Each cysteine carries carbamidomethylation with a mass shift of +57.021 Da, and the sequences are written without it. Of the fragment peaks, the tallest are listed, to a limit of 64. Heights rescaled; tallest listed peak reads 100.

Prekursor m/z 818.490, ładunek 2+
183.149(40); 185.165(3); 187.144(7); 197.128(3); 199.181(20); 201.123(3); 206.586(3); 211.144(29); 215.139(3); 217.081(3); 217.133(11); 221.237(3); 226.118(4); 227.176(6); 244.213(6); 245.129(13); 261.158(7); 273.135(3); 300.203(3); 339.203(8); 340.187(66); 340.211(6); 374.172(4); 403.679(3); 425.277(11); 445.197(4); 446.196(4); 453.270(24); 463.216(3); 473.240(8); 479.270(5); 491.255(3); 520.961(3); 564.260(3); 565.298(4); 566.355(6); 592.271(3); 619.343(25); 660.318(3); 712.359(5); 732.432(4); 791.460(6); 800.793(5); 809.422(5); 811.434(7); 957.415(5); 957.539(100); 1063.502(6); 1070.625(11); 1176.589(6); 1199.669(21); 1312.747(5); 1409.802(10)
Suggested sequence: LIPIEIPQLPEFVK 99%
Calculated monoisotopic mass: 1634.9647 Da
Bond coverage: 7 of 13
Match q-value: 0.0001
Neutral mass: 1634.965 Da
Residues whose order the peaks leave open: P7-Q8, P10-K14
Peaks accounted for:
y8	957.54
internal PIE	340.19
y5	619.34
internal IPIE	453.27
y10	1199.67
a2	199.18
y9	1070.63
y12	1409.80
internal IPQ	339.20
internal PEFV	473.24
b2	227.18
b5	566.36
y8 2+	479.27
y11	1312.75
internal PQLPE	565.30
y6	732.43
internal PEF	374.17

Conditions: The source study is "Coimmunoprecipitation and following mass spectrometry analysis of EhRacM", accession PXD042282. Source organism: Entamoeba histolytica HM-1:IMSS. Sample details: strain: HM-1:IMSS; material: trophozoites; genotype: HA-EhRacM overexpression; treatment: DSP crosslinking; medium: BIS medium; extract: anti-HA co-immunoprecipitation eluate. The proteins were cleaved with trypsin. Acquired on Orbitrap Fusion Lumos.